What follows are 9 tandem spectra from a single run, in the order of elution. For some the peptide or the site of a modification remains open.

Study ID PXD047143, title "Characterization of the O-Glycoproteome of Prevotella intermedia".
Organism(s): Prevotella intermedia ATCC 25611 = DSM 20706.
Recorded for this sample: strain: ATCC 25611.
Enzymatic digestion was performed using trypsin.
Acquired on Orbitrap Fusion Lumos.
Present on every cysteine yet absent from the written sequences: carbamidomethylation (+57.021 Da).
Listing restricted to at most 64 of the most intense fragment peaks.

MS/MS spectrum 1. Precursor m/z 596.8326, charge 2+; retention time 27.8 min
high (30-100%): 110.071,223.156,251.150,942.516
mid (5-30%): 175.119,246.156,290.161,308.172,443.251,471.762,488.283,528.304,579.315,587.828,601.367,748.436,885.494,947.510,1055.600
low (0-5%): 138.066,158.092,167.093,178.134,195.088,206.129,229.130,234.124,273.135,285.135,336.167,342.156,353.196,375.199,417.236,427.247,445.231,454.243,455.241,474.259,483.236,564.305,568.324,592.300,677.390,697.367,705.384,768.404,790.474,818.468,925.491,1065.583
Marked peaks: y1 = 175.119; y2 = 246.156; y3 = 375.199; y4 = 488.283; y5 = 601.367; y6 = 748.436; y7 = 885.494; y7++ = 443.251; y8 = 942.516; y8++ = 471.762; y9 = 1055.600; y9++ = 528.304; b2 = 251.150; b3 = 308.172; b4 = 445.231; b5 = 592.300; b6 = 705.384; b6++ = 353.196; b7 = 818.468; b8 = 947.510; b8++ = 474.259; y1-NH3 = 158.092; y2-NH3 = 229.130; y8-NH3 = 925.491; b3-H2O = 290.161; a2 = 223.156; a4 = 417.236; a5 = 564.305; a6 = 677.390; a7 = 790.474; precursor-H2O++ = 587.828; int GH-CO = 167.093; int GH = 195.088; int HF = 285.135; int GHF = 342.156; int LGHF = 455.241; imm(H) = 110.071
Interpretation: HLGHFLIEAR
Conf.: confident
Alternatives: nothing close

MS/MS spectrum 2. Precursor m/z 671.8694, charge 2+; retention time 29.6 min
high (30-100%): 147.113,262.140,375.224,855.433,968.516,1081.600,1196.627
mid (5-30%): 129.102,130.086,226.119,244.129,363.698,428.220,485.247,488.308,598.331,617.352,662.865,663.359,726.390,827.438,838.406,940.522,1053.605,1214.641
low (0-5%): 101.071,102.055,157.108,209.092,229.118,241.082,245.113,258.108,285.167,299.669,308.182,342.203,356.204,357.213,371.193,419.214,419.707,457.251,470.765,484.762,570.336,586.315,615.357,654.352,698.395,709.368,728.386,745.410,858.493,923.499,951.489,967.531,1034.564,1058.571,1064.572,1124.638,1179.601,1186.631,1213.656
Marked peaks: y1 = 147.113; y2 = 262.140; y3 = 375.224; y4 = 488.308; y5 = 617.352; y6 = 745.410; y7 = 858.493; y9 = 1058.571; y10 = 1186.631; b2 = 285.167; b3 = 356.204; b4 = 485.247; b5 = 598.331; b5++ = 299.669; b6 = 726.390; b6++ = 363.698; b7 = 855.433; b7++ = 428.220; b8 = 968.516; b8++ = 484.762; b9 = 1081.600; b10 = 1196.627; y1-H2O = 129.102; y1-NH3 = 130.086; y2-H2O = 244.129; y2-NH3 = 245.113; y3-H2O = 357.213; y6-NH3 = 728.386; b6-NH3 = 709.368; b7-NH3 = 838.406; b7-H2O++ = 419.214; b7-NH3++ = 419.707; b8-NH3 = 951.489; b9-NH3 = 1064.572; b10-NH3 = 1179.601; a4 = 457.251; a5 = 570.336; a6 = 698.395; a7 = 827.438; a8 = 940.522; a9 = 1053.605; precursor-H2O++ = 662.865; precursor-NH3++ = 663.359; int LD = 229.118; int QE = 258.108; int ILD = 342.203; int ELQ = 371.193; imm(Q) = 101.071; imm(E) = 102.055
Interpretation: RQAELQEILDK
Conf.: confident
Alternatives: nothing close

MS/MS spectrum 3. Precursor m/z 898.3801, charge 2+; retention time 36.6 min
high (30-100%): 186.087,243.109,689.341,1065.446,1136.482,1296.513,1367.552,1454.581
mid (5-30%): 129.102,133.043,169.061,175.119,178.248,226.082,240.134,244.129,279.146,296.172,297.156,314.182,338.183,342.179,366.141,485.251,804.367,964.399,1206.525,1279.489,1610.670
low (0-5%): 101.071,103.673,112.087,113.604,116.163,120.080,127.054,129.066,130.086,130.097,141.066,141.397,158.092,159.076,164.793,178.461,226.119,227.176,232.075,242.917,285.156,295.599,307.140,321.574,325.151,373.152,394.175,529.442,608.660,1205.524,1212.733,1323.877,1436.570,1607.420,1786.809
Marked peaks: y1 = 175.119; y2 = 338.183; y3 = 485.251; y5 = 689.341; y6 = 804.367; y7 = 964.399; y8 = 1065.446; y9 = 1136.482; y10 = 1296.513; y11 = 1367.552; y12 = 1454.581; y14 = 1610.670; b2 = 186.087; b3 = 243.109; b4 = 342.179; y10-NH3 = 1279.489; y12-H2O = 1436.570; b2-NH3 = 169.061; b3-NH3 = 226.082; b4-NH3 = 325.151; a2 = 158.092; a4 = 314.182; int SA-H2O = 141.066; int SA = 159.076; int GVS-H2O = 226.119; int AC = 232.075; int GVS = 244.129; int QGV = 285.156; imm(Q) = 101.071; imm(R-NH3) = 112.087; imm(F) = 120.080; imm(C(cam)) = 133.043
Interpretation: GQGVSACATCDGFFYR
Conf.: confident
Alternatives: nothing close

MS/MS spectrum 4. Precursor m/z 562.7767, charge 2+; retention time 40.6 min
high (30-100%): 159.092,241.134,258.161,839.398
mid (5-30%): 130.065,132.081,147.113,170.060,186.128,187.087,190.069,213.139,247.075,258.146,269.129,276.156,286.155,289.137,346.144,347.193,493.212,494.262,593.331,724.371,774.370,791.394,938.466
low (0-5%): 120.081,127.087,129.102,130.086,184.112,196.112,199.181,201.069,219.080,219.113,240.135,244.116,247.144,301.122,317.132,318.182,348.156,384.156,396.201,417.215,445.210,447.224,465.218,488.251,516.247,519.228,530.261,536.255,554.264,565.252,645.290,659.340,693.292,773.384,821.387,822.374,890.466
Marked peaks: y1 = 147.113; y2 = 276.156; y3 = 347.193; y4 = 494.262; y5 = 593.331; y6 = 724.371; y7 = 839.398; y8 = 938.466; b2 = 286.155; y1-H2O = 129.102; y1-NH3 = 130.086; y2-H2O = 258.146; y7-H2O = 821.387; y7-NH3 = 822.374; a2 = 258.161; precursor-NH3++ = 554.264; int DM-CO = 219.080; int FA = 219.113; int DM = 247.075; int VF = 247.144; int VFA = 318.182; int VDM = 346.144; int FAE = 348.156; int VDMV = 445.210; int VFAE = 447.224; int DMVF = 493.212; imm(F) = 120.081; imm(W) = 159.092
Interpretation: WVDMVFAEK
Conf.: confident
Alternatives: nothing close

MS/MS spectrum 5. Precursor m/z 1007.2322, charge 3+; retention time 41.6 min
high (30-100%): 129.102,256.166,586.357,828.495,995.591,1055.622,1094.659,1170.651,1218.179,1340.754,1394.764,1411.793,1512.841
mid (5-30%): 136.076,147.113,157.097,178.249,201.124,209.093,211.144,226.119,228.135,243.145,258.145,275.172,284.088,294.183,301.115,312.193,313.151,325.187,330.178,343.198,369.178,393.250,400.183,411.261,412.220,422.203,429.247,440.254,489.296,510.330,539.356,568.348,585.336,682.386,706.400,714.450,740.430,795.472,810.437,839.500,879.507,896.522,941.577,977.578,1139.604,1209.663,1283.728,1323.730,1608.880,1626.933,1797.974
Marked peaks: y1 = 147.113; y2 = 275.172; y5 = 586.357; y6 = 714.450; y7 = 828.495; y8 = 941.577; y9 = 1055.622; y10 = 1170.651; y11 = 1283.728; y12 = 1340.754; y13 = 1411.793; y13++ = 706.400; y14 = 1512.841; y17 = 1797.974; y23++ = 1218.179; b2 = 157.097; b3 = 256.166; b4 = 343.198; b6 = 585.336; b7 = 682.386; b8 = 795.472; b9 = 896.522; b10 = 995.591; b11 = 1094.659; b14 = 1394.764; y2-NH3 = 258.145; y5-H2O = 568.348; y12-NH3 = 1323.730; y23-NH3++ = 1209.663; b4-H2O = 325.187; b9-NH3++ = 440.254; b10-H2O = 977.578; a2 = 129.102; int TV = 201.124; int PL = 211.144; int VQ = 228.135; int NK = 243.145; int PLT-H2O = 294.183; int QGD = 301.115; int PLT = 312.193; int SNK = 330.178; int VQGD = 400.183; int PLTV = 411.261; int VSNK = 429.247; int PLTVV = 510.330
Interpretation: GVVSNKPLTVVQGDITAGIDNINKPTLQK
Conf.: confident
Alternatives: nothing close

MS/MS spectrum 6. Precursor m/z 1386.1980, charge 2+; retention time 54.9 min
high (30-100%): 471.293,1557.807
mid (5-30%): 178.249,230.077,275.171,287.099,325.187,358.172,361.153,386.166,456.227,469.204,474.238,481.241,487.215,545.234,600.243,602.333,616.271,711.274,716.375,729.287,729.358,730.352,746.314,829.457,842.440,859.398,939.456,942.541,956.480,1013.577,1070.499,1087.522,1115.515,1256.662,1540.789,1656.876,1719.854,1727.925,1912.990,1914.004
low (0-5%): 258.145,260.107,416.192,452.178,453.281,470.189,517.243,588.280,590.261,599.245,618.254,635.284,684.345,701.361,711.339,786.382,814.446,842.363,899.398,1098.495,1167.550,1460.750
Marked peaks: y3 = 275.171; y5 = 471.293; y6 = 602.333; y7 = 716.375; y8 = 829.457; y9 = 942.541; y10 = 1013.577; y12 = 1256.662; y14 = 1460.750; y15 = 1557.807; y16 = 1656.876; y17 = 1727.925; y19 = 1912.990; b2 = 230.077; b3 = 287.099; b4 = 386.166; b5 = 487.215; b6 = 618.254; b7 = 746.314; b8 = 859.398; b11 = 1115.515; y3-NH3 = 258.145; y15-NH3 = 1540.789; b5-H2O = 469.204; b5-NH3 = 470.189; b6-H2O = 600.243; b7-NH3 = 729.287; b8-NH3 = 842.363; b9-NH3 = 899.398; b11-NH3 = 1098.495; a4 = 358.172; a6 = 590.261; a11 = 1087.522; int MQ = 260.107; int AVPG = 325.187; int TMQ = 361.153; int PGFN = 416.192; int LNMP = 456.227; int TMQI = 474.238; int PGFNE = 545.234; int PGFNEA = 616.271; y19 13C = 1914.004
Interpretation: NDGVTMQIGQAVPGFNEALLNMPVGAK
Conf.: confident
Alternatives: nothing close

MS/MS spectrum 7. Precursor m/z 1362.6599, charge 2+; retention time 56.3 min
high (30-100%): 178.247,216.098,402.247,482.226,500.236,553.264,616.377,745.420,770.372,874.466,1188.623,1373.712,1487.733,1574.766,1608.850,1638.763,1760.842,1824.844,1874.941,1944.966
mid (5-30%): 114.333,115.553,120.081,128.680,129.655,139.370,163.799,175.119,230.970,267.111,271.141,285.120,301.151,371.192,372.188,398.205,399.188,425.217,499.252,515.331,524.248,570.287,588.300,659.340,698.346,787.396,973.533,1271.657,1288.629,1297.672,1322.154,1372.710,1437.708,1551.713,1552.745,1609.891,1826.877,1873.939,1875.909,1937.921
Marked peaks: y1 = 175.119; y4 = 402.247; y5 = 515.331; y6 = 616.377; y7 = 745.420; y8 = 874.466; y9 = 973.533; y11 = 1188.623; y15 = 1638.763; y16 = 1824.844; y17 = 1937.921; b2 = 216.098; b6 = 588.300; b8 = 787.396; b12 = 1288.629; y12-CH4SO = 1271.657; y13-CH4SO = 1372.710; y14-CH4SO = 1487.733; y15-CH4SO = 1574.766; y16-CH4SO = 1760.842; y17-CH4SO = 1873.939; y18-CH4SO = 1944.966; b3-H2O = 285.120; b4-H2O = 398.205; b4-NH3 = 399.188; b5-H2O = 499.252; b5-NH3 = 500.236; b6-H2O = 570.287; b7-H2O = 698.346; b8-NH3 = 770.372; int AQA = 271.141; int TAQ = 301.151; int TAQA = 372.188; y13-CH4SO 13C = 1373.712; y17-CH4SO 13C = 1874.941
Interpretation: QSSITAQALWSDTM[Oxidation]SQVEETLGGLR
Conf.: possible
Alternatives: QSSITAQAIWSDTM[Oxidation]SQVEETLGGLR (possible)

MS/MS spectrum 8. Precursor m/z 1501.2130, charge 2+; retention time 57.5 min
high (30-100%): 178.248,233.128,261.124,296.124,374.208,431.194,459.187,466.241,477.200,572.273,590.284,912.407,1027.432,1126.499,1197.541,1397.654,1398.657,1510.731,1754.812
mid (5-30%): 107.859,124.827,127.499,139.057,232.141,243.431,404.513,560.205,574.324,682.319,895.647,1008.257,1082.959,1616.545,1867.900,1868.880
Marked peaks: y2 = 232.141; y4 = 466.241; y6 = 682.319; y8 = 912.407; y9 = 1027.432; y10 = 1126.499; y11 = 1197.541; y13 = 1397.654; y14 = 1510.731; y16 = 1754.812; y17 = 1867.900; b4 = 477.200; b5 = 590.284; b3-H2O = 296.124; b4-H2O = 459.187; b5-H2O = 572.273; int PY-CO = 233.128; int PY = 261.124; int PYL = 374.208; int PYLIS = 574.324; y13 13C = 1398.657
Interpretation: ESPYLISTAGDIEDLSLAVDTETDYAGR
Conf.: probable
Alternatives: nothing close

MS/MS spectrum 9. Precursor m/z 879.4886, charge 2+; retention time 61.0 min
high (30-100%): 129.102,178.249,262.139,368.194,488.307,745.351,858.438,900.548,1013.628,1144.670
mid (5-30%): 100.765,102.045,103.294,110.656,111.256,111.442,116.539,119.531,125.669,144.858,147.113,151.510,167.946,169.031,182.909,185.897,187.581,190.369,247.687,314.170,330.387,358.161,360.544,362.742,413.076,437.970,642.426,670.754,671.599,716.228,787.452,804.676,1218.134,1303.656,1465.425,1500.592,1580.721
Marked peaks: y1 = 147.113; y2 = 262.139; y4 = 488.307; y7 = 787.452; y8 = 900.548; y9 = 1013.628; y10 = 1144.670; b7 = 745.351; b8 = 858.438; y1-H2O = 129.102; b4-H2O = 368.194; int AEL = 314.170; int EDL = 358.161
Interpretation: GAKEDLMILVAELIDK
Conf.: probable
Alternatives: nothing close